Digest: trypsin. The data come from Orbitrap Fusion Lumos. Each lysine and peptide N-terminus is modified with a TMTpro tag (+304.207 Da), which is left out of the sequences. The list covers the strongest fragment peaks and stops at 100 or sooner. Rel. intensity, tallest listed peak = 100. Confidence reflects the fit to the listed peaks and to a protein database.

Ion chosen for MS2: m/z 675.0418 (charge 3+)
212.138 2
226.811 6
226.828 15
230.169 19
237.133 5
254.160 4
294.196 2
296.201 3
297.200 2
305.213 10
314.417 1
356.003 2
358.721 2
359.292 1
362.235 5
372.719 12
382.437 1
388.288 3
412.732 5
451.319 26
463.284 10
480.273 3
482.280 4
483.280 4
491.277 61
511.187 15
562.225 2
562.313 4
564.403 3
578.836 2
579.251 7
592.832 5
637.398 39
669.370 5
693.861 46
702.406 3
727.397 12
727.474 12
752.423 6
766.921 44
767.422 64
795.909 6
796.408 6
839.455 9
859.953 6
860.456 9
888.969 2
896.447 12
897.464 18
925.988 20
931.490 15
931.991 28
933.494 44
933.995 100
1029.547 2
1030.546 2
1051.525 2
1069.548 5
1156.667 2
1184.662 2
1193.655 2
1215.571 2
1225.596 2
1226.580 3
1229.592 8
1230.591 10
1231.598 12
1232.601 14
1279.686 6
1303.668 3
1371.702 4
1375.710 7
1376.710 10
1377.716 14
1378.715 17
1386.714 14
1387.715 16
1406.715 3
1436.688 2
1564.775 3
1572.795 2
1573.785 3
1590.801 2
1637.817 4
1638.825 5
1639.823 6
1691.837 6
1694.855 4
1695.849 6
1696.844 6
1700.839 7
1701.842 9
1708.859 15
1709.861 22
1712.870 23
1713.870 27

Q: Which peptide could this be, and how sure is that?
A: GEPRPLTESDWK (confidence 99%)

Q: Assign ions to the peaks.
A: 451.32 (y1); 637.40 (y2); 752.42 (y3); 839.46 (y4); 1069.55 (y6); 1279.69 (y8); 766.92 (y10²⁺); 362.24 (b1); 491.28 (b2); 372.72 (b4²⁺); 1184.66 (b8); 592.83 (b8²⁺); 1386.71 (b10); 693.86 (b10²⁺); 1572.80 (b11); 727.40 (b4-NH3); 412.73 (b5-NH3²⁺); 463.28 (a2); 1156.67 (a8); 669.37 (p-NH3³⁺); 305.21 (intact tag); 767.42 (y10²⁺ iso1); 1387.72 (b10 iso1); 1573.79 (b11 iso1)

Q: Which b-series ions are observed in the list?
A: b1, b2, b4, b8, b10 and b11.

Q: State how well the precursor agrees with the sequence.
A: The theoretical value, m/z 675.0417, yields a relative error of +0.2 ppm.

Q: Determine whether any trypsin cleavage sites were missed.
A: None.

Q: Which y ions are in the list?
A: y1, y2, y3, y4, y6, y8 and y10.